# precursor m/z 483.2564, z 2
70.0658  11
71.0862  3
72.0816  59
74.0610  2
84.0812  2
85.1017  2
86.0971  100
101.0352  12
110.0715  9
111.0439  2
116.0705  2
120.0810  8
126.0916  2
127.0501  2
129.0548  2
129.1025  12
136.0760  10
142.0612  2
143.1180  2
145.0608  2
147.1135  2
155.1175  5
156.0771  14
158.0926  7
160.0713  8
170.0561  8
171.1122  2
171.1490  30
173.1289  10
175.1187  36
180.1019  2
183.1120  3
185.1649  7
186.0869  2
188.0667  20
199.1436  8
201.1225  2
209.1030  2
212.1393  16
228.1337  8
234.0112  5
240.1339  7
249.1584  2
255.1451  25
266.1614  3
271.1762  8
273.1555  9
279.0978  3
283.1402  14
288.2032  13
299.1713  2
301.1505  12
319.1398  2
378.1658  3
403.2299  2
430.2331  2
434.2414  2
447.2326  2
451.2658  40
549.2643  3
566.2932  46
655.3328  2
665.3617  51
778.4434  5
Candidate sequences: {"[+43.0058]-GSLVDYLR": "near certain, 99%"}
Precursor mass error: +0.5 ppm | Explained intensity: 69% | Bond coverage: 7 of 7 | Protein match: Tyrosine-protein kinase CSK (CSK, P41240) | Precursor neutral mass: 964.498 Da | Order not shown by the fragments: none
Marked peaks: 86.0971 -> imm. L/I, 72.0816 -> imm. V, 665.3617 -> y5, 566.2932 -> y4, 451.2658 -> y3, 175.1187 -> y1, 188.0667 -> b2, 283.1402 -> b3-18, 288.2032 -> y2, 301.1505 -> b3, 101.0352 -> b1, 173.1289 -> SL-28 internal, 136.0760 -> imm. Y, 273.1555 -> a3, 160.0713 -> a2, 271.1762 -> y2-17, 170.0561 -> b2-18, 158.0926 -> y1-17, 778.4434 -> y6, 279.0978 -> DY internal, 183.1120 -> SL-18 internal, 378.1658 -> VDY internal, 549.2643 -> y4-17, 434.2414 -> y3-17, 201.1225 -> SL internal

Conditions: Sample from Homo sapiens. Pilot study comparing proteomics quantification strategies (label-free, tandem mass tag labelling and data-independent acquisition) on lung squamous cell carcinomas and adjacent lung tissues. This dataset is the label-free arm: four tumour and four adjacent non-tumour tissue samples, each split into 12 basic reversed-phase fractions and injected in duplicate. Sample details: material: lung tissue; clinical group: lung squamous cell carcinoma tumor; method: label-free LC-MS/MS, Q Exactive, basic reversed-phase fractionation; fraction: bRPLC fraction 09. The sample was digested using trypsin. Frag. method: HCD.